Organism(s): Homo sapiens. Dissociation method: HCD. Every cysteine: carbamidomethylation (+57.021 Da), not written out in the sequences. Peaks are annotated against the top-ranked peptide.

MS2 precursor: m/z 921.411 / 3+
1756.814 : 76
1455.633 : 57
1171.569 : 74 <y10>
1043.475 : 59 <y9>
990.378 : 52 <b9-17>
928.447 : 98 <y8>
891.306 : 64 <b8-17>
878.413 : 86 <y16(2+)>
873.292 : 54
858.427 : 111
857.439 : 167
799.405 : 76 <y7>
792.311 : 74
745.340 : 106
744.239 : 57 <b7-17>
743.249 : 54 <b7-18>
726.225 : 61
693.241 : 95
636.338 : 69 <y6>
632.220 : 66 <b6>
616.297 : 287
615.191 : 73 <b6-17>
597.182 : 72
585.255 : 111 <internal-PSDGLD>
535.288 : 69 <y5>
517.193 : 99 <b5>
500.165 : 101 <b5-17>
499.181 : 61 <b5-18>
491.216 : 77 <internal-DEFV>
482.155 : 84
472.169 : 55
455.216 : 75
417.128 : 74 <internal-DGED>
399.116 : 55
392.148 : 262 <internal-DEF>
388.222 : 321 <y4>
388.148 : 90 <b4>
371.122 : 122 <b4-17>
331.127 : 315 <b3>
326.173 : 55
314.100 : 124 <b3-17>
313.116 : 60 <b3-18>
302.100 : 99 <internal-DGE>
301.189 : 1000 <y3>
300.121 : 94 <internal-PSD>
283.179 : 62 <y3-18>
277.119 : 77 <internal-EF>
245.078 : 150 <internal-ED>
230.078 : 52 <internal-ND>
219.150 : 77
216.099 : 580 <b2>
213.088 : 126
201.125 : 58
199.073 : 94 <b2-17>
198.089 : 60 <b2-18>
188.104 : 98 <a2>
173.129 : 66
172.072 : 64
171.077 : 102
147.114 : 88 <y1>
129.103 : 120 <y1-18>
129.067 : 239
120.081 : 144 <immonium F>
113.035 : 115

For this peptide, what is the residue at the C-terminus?
Lysine, i.e. K.

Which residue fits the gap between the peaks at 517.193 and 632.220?
That is a gap of 115.027, so it matches aspartate (D) (residue mass 115.027).

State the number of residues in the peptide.
25 residues in total.

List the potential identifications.
TNDGEDEFVPSDGLDKDEYTFSPGK
How sure: secure, 98%

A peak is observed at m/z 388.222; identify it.
For m/z 388.222, the assignment is y4: the last 4 residues (SPGK), charge 1+.

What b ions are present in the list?
b2, b3, b4, b5 and b6.

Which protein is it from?
DNA topoisomerase 2-beta (TOP2B, Q02880), residues 1403 to 1427.